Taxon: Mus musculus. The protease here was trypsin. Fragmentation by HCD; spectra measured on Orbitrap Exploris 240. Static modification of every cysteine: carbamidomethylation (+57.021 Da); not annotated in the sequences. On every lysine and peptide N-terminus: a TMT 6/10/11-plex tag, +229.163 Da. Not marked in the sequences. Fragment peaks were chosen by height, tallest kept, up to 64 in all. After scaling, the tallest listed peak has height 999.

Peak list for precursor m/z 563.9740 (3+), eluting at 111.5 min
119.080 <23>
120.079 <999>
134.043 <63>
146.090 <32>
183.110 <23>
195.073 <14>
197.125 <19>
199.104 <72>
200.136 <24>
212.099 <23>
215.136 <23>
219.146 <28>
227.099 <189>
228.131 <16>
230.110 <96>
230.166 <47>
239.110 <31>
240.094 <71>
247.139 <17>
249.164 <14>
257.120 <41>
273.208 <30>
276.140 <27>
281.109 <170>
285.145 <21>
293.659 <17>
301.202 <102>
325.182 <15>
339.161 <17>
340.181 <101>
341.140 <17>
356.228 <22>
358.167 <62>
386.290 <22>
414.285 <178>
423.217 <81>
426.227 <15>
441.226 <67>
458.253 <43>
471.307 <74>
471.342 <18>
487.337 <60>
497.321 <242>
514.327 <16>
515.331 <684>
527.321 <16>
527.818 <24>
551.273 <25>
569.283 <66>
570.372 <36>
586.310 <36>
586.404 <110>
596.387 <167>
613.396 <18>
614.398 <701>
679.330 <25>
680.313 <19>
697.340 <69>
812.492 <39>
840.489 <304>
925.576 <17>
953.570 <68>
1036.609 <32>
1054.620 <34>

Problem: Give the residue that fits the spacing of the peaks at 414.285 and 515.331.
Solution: Difference 101.046, in line with threonine (T) (residue mass 101.048).

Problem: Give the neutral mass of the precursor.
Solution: First m/z − 1.00728, then × 3: 1688.900 Da.

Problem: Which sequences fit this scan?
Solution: ALTVPELTQQVFD, 0.99

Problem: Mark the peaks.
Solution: F immonium at 120.079, b4 at 614.398, b3 at 515.331, b6 at 840.489, b3-18 at 497.321, PE internal at 227.099, b2 at 414.285, y2 at 281.109, b4-18 at 596.387, a4 at 586.404, b1 at 301.202, PEL internal at 340.181, TQ internal at 230.110, PE-28 internal at 199.104, PELTQQ internal at 697.340, b7 at 953.570, PELT internal at 441.226, PELTQ internal at 569.283, y1 at 134.043, TQQ internal at 358.167, a3 at 487.337, intact tag at 230.166, QQ internal at 257.120, a6 at 812.492, b8 at 1054.620, b8-18 at 1036.609, a1 at 273.208, VF-28 internal at 219.146, QV-28 internal at 200.136, LT internal at 215.136, TQ-18 internal at 212.099, a2 at 386.290, VP internal at 197.125, a7 at 925.576, VF internal at 247.139, QV internal at 228.131

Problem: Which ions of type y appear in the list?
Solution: y1 and y2.